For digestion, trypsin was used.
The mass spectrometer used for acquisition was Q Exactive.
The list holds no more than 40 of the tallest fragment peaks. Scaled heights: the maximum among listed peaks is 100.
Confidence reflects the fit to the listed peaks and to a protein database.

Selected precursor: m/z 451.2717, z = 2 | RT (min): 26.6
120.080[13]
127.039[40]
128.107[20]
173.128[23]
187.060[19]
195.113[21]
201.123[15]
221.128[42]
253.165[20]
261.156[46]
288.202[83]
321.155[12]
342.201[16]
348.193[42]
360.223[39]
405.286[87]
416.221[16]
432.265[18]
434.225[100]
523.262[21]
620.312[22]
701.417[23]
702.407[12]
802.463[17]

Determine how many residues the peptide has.
A total of 9 residues.

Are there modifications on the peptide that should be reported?
No, nothing to report.

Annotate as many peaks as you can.
261.156 y3, 360.223 y4, 701.417 y7, 173.128 a2, 802.463 y8, 342.201 internal-DLL, 201.123 b2

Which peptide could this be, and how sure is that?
{"VTDLLVGGK": 0.99}

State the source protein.
Exo-beta-1,3-glucanase, putative (AFUA_3G07520, Q4WWY2, Aspergillus fumigatus), residues 421 to 429.

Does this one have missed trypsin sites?
Missed cleavages: none.

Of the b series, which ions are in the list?
b2.

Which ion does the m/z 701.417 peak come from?
Peak at m/z 701.417, assigned y7: the last 7 residues (DLLVGGK), charge 1+.